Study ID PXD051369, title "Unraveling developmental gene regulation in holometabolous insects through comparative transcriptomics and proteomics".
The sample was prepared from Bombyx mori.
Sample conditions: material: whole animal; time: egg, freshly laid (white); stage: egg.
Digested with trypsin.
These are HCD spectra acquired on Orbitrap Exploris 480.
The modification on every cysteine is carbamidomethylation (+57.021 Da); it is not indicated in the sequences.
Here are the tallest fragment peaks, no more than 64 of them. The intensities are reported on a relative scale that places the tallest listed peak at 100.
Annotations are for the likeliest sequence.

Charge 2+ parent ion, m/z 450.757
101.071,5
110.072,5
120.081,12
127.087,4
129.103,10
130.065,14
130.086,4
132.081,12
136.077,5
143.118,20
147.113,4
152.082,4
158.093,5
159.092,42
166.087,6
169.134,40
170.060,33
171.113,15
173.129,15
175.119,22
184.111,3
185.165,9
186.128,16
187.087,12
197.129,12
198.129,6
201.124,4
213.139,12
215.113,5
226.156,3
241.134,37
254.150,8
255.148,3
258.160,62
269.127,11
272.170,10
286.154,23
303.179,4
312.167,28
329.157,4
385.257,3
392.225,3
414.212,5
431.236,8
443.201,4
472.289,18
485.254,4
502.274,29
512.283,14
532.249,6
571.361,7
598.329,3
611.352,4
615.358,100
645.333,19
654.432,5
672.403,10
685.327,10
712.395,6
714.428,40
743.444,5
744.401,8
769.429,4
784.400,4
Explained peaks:
615.358: y5
258.160: a2
159.092: imm. W
714.428: y6
502.274: y4
286.154: b2
175.119: y1
431.236: y3
101.071: imm. Q
414.212: y3-NH3
158.093: y1-NH3
303.179: y2
598.329: b5
Top hit: WVLAQQR, 99%
Mods: none
Molecular formula: C41H65N13O10
Intensity explained: 40%
Neutral mass: 899.499 Da
Order not fixed by the main ion series: none